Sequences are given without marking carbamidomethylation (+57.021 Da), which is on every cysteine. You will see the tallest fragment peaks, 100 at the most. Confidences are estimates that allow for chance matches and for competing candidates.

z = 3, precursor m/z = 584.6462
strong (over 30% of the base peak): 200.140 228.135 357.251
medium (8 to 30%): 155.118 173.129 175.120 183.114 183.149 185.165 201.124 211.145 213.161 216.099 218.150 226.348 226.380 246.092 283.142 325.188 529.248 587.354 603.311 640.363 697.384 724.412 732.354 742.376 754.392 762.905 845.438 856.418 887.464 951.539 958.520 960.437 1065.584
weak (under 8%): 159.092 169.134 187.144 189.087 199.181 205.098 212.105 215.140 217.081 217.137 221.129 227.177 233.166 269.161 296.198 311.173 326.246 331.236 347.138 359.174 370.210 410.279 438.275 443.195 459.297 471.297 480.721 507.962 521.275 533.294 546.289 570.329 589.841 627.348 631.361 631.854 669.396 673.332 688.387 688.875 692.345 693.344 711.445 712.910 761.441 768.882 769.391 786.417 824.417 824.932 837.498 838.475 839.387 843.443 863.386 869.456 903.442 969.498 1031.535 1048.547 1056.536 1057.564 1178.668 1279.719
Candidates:
1. NLMNTLNNLHQQLAK | secure, 99%
PTMs: none
Matched intensity: 36%
Protein's organism: Homo sapiens
Precursor neutral mass: 1750.917 Da
Explained peaks:
218.150,y2
331.236,y3
459.297,y4
587.354,y5
724.412,y6
837.498,y7
951.539,y8
1065.584,y9
533.294,y9^2+
1178.668,y10
589.841,y10^2+
1279.719,y11
640.363,y11^2+
697.384,y12^2+
762.905,y13^2+
228.135,b2
359.174,b3
201.124,y2-NH3
570.329,y5-NH3
631.361,y11-H2O^2+
631.854,y11-NH3^2+
688.875,y12-NH3^2+
754.392,y13-NH3^2+
200.140,a2
347.138,int. MNT
370.210,int. QQL

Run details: The biological material was derived from Homo sapiens. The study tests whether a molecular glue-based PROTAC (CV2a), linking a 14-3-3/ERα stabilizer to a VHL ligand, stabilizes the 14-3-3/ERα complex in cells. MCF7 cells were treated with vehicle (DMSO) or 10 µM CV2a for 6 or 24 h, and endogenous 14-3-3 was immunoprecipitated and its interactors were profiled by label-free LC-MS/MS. Sample conditions: strain: MCF7; material: cells; extract: pan-14-3-3 immunoprecipitation. Digestion: trypsin. Recorded with HCD fragmentation (instrument: Orbitrap Exploris 480).